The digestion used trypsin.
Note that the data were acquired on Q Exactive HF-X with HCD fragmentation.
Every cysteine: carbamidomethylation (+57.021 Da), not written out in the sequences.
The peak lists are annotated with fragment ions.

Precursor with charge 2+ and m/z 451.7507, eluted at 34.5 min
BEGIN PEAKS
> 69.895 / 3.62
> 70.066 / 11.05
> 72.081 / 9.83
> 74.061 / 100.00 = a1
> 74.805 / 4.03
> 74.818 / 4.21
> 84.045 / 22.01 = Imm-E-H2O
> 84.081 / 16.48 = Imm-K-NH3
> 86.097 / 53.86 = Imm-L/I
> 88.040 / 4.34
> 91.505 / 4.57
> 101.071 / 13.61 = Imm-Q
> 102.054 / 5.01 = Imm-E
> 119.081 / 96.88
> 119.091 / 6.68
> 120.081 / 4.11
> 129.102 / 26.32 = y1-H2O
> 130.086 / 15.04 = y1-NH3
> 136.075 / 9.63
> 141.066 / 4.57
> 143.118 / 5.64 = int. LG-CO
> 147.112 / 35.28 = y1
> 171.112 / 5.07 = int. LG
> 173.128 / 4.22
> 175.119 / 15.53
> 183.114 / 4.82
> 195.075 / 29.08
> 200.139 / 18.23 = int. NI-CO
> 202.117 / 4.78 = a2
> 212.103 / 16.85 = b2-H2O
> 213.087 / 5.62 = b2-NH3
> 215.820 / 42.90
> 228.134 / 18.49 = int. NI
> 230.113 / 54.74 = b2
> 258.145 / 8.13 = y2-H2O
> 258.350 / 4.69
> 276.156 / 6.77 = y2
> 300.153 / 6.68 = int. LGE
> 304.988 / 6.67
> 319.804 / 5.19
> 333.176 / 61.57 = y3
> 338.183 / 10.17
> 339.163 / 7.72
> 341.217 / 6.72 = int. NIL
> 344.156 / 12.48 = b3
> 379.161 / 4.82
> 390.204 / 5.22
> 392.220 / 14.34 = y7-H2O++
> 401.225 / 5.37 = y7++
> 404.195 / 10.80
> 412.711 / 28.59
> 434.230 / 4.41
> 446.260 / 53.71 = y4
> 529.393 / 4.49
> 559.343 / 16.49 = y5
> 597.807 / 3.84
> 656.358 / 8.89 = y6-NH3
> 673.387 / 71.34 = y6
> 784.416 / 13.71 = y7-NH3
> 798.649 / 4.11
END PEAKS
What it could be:
1) TQNILGEK (prob. 99%)
Chemical formula: C38H67N11O14
Error: -0.1 ppm
Bonds covered: 7 of 7
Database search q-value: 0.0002
Neutral mass: 901.487 Da
Order not fixed by the main ion series: none